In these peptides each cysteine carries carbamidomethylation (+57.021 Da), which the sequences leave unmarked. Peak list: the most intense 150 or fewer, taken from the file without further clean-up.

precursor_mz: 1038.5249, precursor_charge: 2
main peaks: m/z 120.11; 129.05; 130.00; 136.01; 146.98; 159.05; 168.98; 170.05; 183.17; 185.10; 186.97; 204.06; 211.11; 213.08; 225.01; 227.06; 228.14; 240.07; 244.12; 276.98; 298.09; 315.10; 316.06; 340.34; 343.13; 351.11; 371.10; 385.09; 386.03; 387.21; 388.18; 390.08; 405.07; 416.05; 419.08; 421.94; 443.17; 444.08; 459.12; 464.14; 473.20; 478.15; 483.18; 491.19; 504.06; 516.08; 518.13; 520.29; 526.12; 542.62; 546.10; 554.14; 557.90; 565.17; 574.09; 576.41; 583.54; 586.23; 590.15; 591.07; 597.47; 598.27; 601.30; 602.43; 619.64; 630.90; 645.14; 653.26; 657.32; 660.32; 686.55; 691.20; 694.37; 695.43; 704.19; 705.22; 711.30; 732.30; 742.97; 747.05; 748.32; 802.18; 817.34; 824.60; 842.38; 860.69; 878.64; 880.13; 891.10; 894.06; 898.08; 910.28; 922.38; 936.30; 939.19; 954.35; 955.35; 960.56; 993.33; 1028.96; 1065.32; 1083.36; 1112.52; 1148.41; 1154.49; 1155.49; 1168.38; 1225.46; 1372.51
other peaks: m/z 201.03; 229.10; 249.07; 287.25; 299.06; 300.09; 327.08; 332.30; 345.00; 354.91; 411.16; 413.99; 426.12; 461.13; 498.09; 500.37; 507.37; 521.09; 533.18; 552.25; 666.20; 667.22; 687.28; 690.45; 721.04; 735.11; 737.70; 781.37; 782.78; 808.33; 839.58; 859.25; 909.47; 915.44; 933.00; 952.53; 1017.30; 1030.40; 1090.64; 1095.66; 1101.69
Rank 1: WQYLLFAAEPYETIGFK [99%]
Modified residues: none; Molecular formula: C103H142N20O26; Calculated mass: 2075.0404 Da; Precursor mass error: -2.5 ppm; Matched intensity: 32%; Bonds covered: 13 of 16; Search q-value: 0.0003
What each peak is: 130.00 is y1-NH3, 136.01 is immonium Y, 146.98 is y1, 276.98 is y2-NH3, 298.09 is b2-NH3, 315.10 is b2, 351.11 is y3, 461.13 is b3-NH3, 464.14 is y4, 478.15 is b3, 565.17 is y5, 574.09 is b4-NH3, 591.07 is b4, 694.37 is y6, 704.19 is b5, 705.22 is b5 M+1, 922.38 is b7, 954.35 is y8, 955.35 is y8 M+1, 993.33 is b8, 1083.36 is y9, 1154.49 is y10, 1155.49 is y10 M+1, 1225.46 is y11, 1372.51 is y12

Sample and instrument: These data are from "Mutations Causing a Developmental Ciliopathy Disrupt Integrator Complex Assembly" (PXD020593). The study covers Drosophila melanogaster and Homo sapiens. The protein sample was treated with trypsin for digestion. Instrument = Orbitrap Fusion. Fragment m/z values are accurate only to about 0.5.